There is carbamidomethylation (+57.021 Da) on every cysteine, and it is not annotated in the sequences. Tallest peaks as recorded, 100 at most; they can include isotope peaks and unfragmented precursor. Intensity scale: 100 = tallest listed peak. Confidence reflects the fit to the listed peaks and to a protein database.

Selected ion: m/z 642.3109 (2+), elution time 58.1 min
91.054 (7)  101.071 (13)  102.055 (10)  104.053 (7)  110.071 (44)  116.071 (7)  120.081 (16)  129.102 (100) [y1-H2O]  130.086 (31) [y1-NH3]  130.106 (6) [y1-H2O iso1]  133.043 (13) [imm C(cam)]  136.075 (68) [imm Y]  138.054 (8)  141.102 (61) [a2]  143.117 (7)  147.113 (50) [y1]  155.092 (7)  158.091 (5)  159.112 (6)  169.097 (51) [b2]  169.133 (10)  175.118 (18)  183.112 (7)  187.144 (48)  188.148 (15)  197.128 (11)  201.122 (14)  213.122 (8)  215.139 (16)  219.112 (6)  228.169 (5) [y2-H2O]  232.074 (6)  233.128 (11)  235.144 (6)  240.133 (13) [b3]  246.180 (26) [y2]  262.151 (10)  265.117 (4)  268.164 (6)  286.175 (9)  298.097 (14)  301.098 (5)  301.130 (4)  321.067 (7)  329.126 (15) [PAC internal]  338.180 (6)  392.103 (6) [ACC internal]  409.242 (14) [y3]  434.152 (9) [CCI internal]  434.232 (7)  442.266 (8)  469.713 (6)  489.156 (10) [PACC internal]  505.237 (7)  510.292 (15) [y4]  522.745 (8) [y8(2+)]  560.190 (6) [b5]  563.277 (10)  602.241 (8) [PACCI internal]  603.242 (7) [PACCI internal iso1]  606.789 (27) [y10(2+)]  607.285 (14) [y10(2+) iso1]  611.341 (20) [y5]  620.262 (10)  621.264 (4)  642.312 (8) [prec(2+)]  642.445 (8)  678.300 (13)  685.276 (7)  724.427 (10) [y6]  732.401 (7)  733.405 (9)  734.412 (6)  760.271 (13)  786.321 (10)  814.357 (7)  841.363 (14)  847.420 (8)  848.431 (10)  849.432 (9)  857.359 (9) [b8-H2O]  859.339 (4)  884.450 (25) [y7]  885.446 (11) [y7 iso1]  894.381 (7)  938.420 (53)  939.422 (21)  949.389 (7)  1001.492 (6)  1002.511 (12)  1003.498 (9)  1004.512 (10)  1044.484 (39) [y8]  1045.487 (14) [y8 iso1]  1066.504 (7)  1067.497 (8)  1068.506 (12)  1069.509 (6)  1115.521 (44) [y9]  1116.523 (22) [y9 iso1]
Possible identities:
1. APACCITTYVK, almost certain, 99%
Mods: only the fixed ones
Elemental formula: C55H90N14O17S2
Monoisotopic mass: 1282.6050 Da
Precursor error: +1.8 ppm
Bonds covered: 10 of 10
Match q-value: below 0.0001
Neutral mass: 1282.607 Da

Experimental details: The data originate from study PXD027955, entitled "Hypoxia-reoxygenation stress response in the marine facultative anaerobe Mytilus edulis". Biological source: Mytilus edulis. The sample: material: digestive gland mitochondria; extract: phosphoprotein enrichment; treatment: hypoxia-reoxygenation (10 min anoxia, 15 min reoxygenation). Proteolysis was carried out with trypsin. Spectra were acquired on Q Exactive.